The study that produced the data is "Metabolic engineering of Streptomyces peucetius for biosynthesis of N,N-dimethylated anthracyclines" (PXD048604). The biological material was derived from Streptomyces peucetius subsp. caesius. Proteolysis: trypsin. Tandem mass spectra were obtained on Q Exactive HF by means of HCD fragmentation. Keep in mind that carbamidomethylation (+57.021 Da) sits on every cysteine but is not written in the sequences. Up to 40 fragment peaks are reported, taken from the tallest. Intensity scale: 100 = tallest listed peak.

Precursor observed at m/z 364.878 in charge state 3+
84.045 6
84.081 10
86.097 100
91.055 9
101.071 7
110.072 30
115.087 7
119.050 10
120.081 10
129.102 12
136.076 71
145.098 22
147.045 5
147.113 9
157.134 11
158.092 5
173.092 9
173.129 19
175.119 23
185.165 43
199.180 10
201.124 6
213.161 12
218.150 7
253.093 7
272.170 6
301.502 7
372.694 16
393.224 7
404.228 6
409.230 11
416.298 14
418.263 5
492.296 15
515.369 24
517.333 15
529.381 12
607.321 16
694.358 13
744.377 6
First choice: TALLGLDHPR (secure)
Mods: none; Molecular formula: C48H81N15O14; Theoretical neutral mass: 1091.6087 Da; Matched intensity: 36%; Bond coverage: 6 of 9; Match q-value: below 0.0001; From protein: non-specific serine/threonine protein kinase (OGH68_13535, A0ABY6I8V1); Residues: 57-66; Residues the ladder does not order: T1-A2, G5-D7
Peaks accounted for: {"y1": 175.119, "y2": 272.170, "y3": 409.230, "y6": 694.358, "y7++": 404.228, "b2": 173.092, "y1-NH3": 158.092, "a2": 145.098, "immonium L/I": 86.097, "immonium H": 110.072}